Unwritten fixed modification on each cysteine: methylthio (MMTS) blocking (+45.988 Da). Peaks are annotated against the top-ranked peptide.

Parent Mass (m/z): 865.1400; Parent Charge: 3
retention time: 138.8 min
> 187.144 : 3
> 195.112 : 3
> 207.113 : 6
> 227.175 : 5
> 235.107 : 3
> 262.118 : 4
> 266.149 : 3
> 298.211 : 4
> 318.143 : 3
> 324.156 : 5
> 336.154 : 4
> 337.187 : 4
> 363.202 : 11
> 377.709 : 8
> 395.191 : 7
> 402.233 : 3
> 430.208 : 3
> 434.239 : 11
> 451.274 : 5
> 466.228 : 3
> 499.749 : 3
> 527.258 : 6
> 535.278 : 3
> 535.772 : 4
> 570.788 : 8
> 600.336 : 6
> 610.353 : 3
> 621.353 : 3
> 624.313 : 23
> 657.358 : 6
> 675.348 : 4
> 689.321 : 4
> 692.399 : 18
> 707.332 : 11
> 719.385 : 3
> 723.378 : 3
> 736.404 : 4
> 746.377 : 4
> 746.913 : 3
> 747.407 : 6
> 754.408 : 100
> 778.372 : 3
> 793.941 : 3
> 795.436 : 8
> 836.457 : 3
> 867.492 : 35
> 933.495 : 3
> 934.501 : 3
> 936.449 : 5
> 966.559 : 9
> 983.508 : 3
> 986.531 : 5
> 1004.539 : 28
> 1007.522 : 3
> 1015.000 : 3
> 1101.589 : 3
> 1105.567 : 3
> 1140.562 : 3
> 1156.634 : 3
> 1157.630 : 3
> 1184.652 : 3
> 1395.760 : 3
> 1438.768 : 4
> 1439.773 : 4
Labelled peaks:
402.233	y4
600.336	y6
657.358	y7
754.408	y8
377.709	y8^2
867.492	y9
966.559	y10
1156.634	y11
1395.760	y14
746.913	y15^2
795.436	y16^2
227.175	b2
298.211	b3
621.353	b6
692.399	b7
933.495	b10
1004.539	b11
1101.589	b12
736.404	y8-18
986.531	b11-18
195.112	int PP
262.118	int AW[Trp->Kynurenin]
266.149	int APP
324.156	int PPE
337.187	int PPAA
363.202	int APPP
395.191	int APPE
430.208	int PAAW[Trp->Kynurenin]
434.239	int PPPAA
527.258	int PPAAW[Trp->Kynurenin]
624.313	int PPPAAW[Trp->Kynurenin]
934.501	b10 M+1
1157.630	y11 M+1
Candidate: LLAPPEAPGSAPPPAAW[Trp->Kynurenin]VIPGPTTGPK [probable]
Modifications: oxidation to kynurenine on W17; Error: +1.2 ppm; Matched intensity: 74%; Cleavages seen: 15 of 26; Species: Homo sapiens; Neutral mass: 2592.398 Da

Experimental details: The sample was prepared from Homo sapiens. Conditions of this sample: strain: HEK293T; material: cells (anti-FLAG immunoprecipitate); time: 48 h after transfection; extract: glycine eluate, trypsin digest. The digest was prepared with trypsin. Fragment spectra were generated by HCD and measured on Q Exactive.